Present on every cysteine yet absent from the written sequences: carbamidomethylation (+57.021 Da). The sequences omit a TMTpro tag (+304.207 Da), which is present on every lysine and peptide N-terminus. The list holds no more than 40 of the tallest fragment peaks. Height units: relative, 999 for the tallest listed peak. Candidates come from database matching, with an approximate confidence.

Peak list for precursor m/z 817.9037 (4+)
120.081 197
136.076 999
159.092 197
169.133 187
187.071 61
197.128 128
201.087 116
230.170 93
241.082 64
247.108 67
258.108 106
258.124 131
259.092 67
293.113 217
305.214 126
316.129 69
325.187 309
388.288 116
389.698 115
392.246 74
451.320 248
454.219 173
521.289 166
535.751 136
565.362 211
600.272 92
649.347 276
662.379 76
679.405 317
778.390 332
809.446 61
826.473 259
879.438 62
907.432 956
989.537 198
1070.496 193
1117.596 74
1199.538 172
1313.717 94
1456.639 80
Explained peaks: 451.320 [y1 +K], 565.362 [y2 +N], 679.405 [y3 +N], 826.473 [y4 +F], 989.537 [y5 +Y], 1117.596 [y6 +Q], 1313.717 [y8 +PV], 392.246 [b1 +S], 521.289 [b2 +E], 649.347 [b3 +Q], 778.390 [b4 +E], 907.432 [b5 +E], 1070.496 [b6 +Y], 1199.538 [b7 +E], 1456.639 [b10 +AEG], 662.379 [y3-NH3], 809.446 [y4-NH3], 879.438 [a5], 169.133 [internal PV-CO], 187.071 [internal EG], 197.128 [internal PV], 201.087 [internal EA], 241.082 [internal EE-H2O], 258.108 [internal EQ], 258.124 [internal AW], 259.092 [internal EE], 293.113 [internal EY], 316.129 [internal WE], 325.187 [internal PVQ], 120.081 [F immonium], 136.076 [Y immonium], 159.092 [W immonium], 305.214 [tag ion]
Best candidate: SEQEEYEAEGIAWEPVQYFNNK
Confidence: very high
Modifications: only the fixed ones | Elemental formula: C135[13C]14H216N30[15N]4O48 | Calculated monoisotopic mass: 3267.5857 Da | Share of listed intensity explained: 90% | Taxon: Homo sapiens | Stretches of unproven order: A8-G10, I11-E14, P15-V16

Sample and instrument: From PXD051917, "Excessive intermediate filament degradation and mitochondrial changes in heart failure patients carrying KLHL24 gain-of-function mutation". The sample analysed here came from Homo sapiens. Protease used: trypsin. Peptides were fragmented with HCD and the spectra were recorded on Orbitrap Exploris 480.